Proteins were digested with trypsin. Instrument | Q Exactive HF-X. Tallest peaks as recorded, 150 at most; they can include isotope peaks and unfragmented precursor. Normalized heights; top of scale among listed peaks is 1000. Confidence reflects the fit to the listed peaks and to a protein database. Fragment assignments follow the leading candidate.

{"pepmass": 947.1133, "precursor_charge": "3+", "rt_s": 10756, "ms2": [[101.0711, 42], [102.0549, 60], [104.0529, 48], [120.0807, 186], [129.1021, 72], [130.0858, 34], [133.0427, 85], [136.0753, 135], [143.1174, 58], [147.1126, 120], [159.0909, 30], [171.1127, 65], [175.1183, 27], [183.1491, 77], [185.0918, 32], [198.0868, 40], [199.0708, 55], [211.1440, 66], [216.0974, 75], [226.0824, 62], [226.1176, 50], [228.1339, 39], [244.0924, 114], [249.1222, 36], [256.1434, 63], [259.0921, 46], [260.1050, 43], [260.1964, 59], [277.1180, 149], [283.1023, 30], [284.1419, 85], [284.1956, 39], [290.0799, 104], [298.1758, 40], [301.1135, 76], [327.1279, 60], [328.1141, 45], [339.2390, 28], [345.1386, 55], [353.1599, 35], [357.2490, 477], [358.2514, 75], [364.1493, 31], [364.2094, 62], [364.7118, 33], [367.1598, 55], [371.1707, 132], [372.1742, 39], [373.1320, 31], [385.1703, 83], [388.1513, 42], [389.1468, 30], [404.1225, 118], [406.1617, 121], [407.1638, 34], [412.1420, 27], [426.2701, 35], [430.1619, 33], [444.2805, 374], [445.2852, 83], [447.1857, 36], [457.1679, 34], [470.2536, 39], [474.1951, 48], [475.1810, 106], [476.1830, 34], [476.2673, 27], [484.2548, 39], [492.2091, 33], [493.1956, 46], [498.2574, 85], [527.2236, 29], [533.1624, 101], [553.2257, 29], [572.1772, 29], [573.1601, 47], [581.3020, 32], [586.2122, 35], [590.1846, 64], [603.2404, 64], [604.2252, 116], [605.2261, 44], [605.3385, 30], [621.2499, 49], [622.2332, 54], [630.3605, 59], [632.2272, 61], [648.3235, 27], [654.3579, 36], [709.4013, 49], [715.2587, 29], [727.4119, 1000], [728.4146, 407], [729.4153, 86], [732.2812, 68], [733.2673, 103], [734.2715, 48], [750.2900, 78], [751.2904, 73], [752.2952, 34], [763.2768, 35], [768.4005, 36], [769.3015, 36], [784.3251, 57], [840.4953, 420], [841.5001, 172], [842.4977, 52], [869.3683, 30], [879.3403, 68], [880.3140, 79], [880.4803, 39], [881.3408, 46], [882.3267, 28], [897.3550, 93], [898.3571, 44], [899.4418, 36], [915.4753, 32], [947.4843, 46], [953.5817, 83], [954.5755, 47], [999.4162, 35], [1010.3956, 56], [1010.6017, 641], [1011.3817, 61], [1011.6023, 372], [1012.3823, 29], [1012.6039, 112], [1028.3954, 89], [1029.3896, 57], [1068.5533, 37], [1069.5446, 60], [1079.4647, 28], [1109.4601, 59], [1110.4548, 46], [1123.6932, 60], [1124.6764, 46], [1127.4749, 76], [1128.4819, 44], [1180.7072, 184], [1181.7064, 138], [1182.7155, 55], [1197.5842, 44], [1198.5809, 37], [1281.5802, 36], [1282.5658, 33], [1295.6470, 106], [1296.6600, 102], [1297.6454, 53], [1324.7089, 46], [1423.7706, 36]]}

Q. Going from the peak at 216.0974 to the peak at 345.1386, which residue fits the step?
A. Subtraction gives 129.0412, which matches the residue mass of glutamate (E) (129.0426).

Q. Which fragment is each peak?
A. 147.1126 (y1), 260.1964 (y2), 357.2490 (y3), 444.2805 (y4), 630.3605 (y5), 727.4119 (y6), 364.2094 (y6++), 840.4953 (y7), 953.5817 (y8), 1010.6017 (y9), 1123.6932 (y10), 1180.7072 (y11), 216.0974 (b2), 345.1386 (b3), 492.2091 (b4), 621.2499 (b5), 750.2900 (b6), 897.3550 (b7), 1028.3954 (b8), 1127.4749 (b9), 129.1021 (y1-H2O), 130.0858 (y1-NH3), 339.2390 (y3-H2O), 426.2701 (y4-H2O), 709.4013 (y6-H2O), 768.4005 (y14-NH3++), 198.0868 (b2-H2O), 199.0708 (b2-NH3), 327.1279 (b3-H2O), 328.1141 (b3-NH3), 474.1951 (b4-H2O), 475.1810 (b4-NH3), 603.2404 (b5-H2O), 604.2252 (b5-NH3), 732.2812 (b6-H2O), 733.2673 (b6-NH3), 1010.3956 (b8-H2O), 1011.3817 (b8-NH3), 1109.4601 (b9-H2O), 101.0711 (a1), 869.3683 (a7), 143.1174 (internal GI-CO), 171.1127 (internal GI), 183.1491 (internal LP-CO), 185.0918 (internal SP), 211.1440 (internal LP), 226.0824 (internal EN-H2O), 228.1339 (internal GIG), 244.0924 (internal EN), 249.1222 (internal EF-CO), 259.0921 (internal EE), 260.1050 (internal VC[+57.0215]), 277.1180 (internal EF), 283.1023 (internal NEG-H2O), 284.1956 (internal IGI), 290.0799 (internal C[+57.0215]E), 298.1758 (internal SPL), 301.1135 (internal NEG), 353.1599 (internal PWS-H2O), 364.1493 (internal SEF), 371.1707 (internal PWS), 373.1320 (internal ENE), 388.1513 (internal EFE-H2O), 389.1468 (internal VC[+57.0215]E), 404.1225 (internal C[+57.0215]EN), 406.1617 (internal EFE), 484.2548 (internal LPWS), 493.1956 (internal SEFE), 533.1624 (internal C[+57.0215]ENE), 553.2257 (internal FEEF), 102.0549 (immonium E), 104.0529 (immonium M), 120.0807 (immonium F), 133.0427 (immonium C(cam)), 159.0909 (immonium W), 358.2514 (y3 isotope), 364.7118 (y6++ isotope), 372.1742 (internal PWS isotope), 407.1638 (internal EFE isotope), 445.2852 (y4 isotope), 476.1830 (b4-NH3 isotope), 605.2261 (b5-NH3 isotope), 728.4146 (y6 isotope), 729.4153 (y6 2nd isotope), 734.2715 (b6-NH3 isotope), 751.2904 (b6 isotope), 752.2952 (b6 2nd isotope), 841.5001 (y7 isotope), 842.4977 (y7 2nd isotope), 898.3571 (b7 isotope), 1011.6023 (y9 isotope), 1012.3823 (b8-NH3 isotope), 1012.6039 (y9 2nd isotope), 1029.3896 (b8 isotope), 1110.4548 (b9-H2O isotope), 1128.4819 (b9 isotope), 1181.7064 (y11 isotope), 1182.7155 (y11 2nd isotope)

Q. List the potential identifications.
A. QSEFEEFMVC[+57.0215]ENEGIGILPWSPLK (very strong, 99%)
Probably co-isolated: DPTAIPWGADGAEYVVESTGVFTTIDK [z=3] - 385.1703 (b4), 476.2673 (y4), 498.2574 (b5), 880.4803 (y8), 1068.5533 (y10), 1281.5802 (b13), 1296.6600 (y12)